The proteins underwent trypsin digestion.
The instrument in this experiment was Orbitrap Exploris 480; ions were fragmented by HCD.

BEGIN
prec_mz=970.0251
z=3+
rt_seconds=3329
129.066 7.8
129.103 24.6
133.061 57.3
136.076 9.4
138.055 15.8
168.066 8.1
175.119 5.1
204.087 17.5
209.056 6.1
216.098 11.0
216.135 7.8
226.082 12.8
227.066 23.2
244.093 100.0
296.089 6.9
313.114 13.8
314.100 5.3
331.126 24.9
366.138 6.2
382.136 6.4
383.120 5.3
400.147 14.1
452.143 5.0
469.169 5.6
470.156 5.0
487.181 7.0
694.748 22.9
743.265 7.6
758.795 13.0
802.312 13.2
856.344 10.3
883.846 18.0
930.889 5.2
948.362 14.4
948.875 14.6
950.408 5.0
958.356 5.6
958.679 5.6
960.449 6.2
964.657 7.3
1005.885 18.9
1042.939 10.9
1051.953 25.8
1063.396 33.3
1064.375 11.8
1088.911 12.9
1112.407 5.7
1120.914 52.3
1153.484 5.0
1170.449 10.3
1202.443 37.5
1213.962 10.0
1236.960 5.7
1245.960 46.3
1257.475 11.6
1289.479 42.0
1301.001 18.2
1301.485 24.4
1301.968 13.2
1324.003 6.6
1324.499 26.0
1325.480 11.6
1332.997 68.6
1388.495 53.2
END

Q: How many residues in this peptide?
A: A total of 23 residues.

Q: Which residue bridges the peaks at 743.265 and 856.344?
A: The difference is 113.079, which corresponds to leucine or isoleucine (L/I), residue mass 113.084.

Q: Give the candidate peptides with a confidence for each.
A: DQSSSYDDDEYSKPC[+57.0215]C[+57.0215]DLC[+57.0215]M[+15.9949]C[+57.0215]TR [very high]

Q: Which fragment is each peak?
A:
| m/z | ion |
|---|---|
| 136.076 | Imm-Y |
| 175.119 | y1 |
| 216.098 | a2 |
| 216.135 | int(SK) |
| 226.082 | b2-H2O |
| 227.066 | b2-NH3 |
| 244.093 | b2 |
| 313.114 | b3-H2O |
| 314.100 | b3-NH3 |
| 331.126 | b3 |
| 400.147 | b4-H2O |
| 487.181 | b5-H2O |
| 694.748 | y10²⁺ |
| 743.265 | y5 |
| 758.795 | y11²⁺ |
| 802.312 | y12²⁺ |
| 856.344 | y6 |
| 883.846 | y13²⁺ |
| 948.362 | y14²⁺ |
| 1005.885 | y15²⁺ |
| 1063.396 | y16²⁺ |
| 1088.911 | y17-CH4SO²⁺ |
| 1112.407 | y17-NH3²⁺ |
| 1120.914 | y17²⁺ |
| 1170.449 | y18-CH4SO²⁺ |
| 1202.443 | y18²⁺ |
| 1213.962 | y19-CH4SO²⁺ |
| 1236.960 | y19-H2O²⁺ |
| 1245.960 | y19²⁺ |
| 1257.475 | y20-CH4SO²⁺ |
| 1289.479 | y20²⁺ |
| 1324.003 | y21-H2O²⁺ |
| 1324.499 | y10-CH4SO |
| 1332.997 | y21²⁺ |
| 1388.495 | y10 |

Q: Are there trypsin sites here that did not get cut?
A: Count: 0.